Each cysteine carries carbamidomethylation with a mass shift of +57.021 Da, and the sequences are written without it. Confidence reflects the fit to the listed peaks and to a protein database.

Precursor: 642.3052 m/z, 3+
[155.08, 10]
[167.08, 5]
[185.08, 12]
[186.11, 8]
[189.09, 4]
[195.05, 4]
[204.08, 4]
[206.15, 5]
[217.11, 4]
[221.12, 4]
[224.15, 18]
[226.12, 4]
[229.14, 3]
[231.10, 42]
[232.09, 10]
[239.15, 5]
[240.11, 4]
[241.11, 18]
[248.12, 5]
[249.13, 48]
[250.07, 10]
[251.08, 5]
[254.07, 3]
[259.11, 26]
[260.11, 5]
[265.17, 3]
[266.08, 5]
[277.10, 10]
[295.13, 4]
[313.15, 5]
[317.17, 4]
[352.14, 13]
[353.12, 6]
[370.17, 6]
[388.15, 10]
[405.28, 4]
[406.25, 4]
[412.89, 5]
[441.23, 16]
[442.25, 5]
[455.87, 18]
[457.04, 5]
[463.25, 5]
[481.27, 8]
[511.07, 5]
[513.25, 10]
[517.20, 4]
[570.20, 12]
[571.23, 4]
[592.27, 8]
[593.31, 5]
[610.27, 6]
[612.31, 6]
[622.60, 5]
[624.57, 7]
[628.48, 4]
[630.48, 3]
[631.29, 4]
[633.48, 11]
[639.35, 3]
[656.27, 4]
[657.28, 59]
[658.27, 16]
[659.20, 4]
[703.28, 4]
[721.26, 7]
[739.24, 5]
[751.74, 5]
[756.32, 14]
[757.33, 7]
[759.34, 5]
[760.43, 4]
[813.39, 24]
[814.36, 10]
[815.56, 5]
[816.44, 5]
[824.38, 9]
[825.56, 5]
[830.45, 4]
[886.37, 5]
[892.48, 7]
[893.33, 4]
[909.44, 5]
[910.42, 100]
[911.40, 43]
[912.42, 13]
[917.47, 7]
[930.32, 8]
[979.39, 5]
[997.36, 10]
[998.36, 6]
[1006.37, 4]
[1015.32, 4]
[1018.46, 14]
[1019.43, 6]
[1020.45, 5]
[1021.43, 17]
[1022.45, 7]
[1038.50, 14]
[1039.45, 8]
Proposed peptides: {"EFEEESK(+8.01)QPGVSEQQR(+10.01)": "firm"}
Modified residues: a heavy SILAC label on K7 and a heavy SILAC label on R16
Elemental formula: C67[13C]12H123N17[15N]6O32
Calculated monoisotopic mass: 1923.8929 Da
Mass error: +0.4 ppm
Order not shown by the fragments: E1-F2, S6-K7
Fragment ions:
185.08,y1
313.15,y2
441.23,y3
570.20,y4
657.28,y5
756.32,y6
813.39,y7
910.42,y8
455.87,y8²⁺
1038.50,y9
631.29,y11²⁺
277.10,b2
1015.32,b8
167.08,y1-H2O
295.13,y2-H2O
1021.43,y9-NH3
259.11,b2-H2O
388.15,b3-H2O
517.20,b4-H2O
997.36,b8-H2O
249.13,a2
442.25,y3 isotope
571.23,y4 isotope
658.27,y5 isotope
757.33,y6 isotope
814.36,y7 isotope
911.40,y8 isotope
1022.45,y9-NH3 isotope
1039.45,y9 isotope

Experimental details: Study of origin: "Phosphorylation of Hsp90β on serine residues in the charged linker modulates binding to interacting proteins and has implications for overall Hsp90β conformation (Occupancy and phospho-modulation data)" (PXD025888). The sample was prepared from Homo sapiens. Instrument for these spectra: Orbitrap Fusion. Fragment masses are of low resolution, good to about 0.5 m/z.